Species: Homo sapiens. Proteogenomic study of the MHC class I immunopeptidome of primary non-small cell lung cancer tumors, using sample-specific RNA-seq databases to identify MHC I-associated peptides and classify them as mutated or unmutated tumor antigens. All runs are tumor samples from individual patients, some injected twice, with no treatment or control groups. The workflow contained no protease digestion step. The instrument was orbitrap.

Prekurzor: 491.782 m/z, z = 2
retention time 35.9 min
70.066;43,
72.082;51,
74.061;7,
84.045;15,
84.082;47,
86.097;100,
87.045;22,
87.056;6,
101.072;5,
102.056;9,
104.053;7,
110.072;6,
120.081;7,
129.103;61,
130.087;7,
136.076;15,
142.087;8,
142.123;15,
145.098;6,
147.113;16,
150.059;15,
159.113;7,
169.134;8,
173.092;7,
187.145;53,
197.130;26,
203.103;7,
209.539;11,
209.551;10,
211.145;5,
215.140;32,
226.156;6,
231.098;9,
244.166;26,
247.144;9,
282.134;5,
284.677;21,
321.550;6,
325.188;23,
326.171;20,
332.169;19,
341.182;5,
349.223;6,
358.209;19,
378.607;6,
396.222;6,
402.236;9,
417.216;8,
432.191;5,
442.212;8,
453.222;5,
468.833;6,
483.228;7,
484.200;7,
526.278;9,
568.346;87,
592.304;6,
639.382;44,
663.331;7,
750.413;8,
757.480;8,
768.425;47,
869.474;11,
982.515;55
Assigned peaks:
147.11	y1
244.17	y2
358.21	y3
568.35	y5
284.68	y5++
639.38	y6
768.43	y7
869.47	y8
215.14	b2
129.10	y1-H2O
130.09	y1-NH3
226.16	y2-H2O
341.18	y3-NH3
750.41	y7-H2O
197.13	b2-H2O
326.17	b3-H2O
187.15	a2
203.10	TE-CO internal
211.15	PL internal
231.10	TE internal
325.19	PLN internal
396.22	APLN internal
70.07	immonium P
74.06	immonium T
84.05	immonium E-H2O
84.08	immonium K-NH3
86.10	immonium L/I
87.06	immonium N
102.06	immonium E
Candidate: LTEAPLNPK 0.99
Modified residues: none | Matched intensity: 66% | Order not shown by the fragments: P5-L6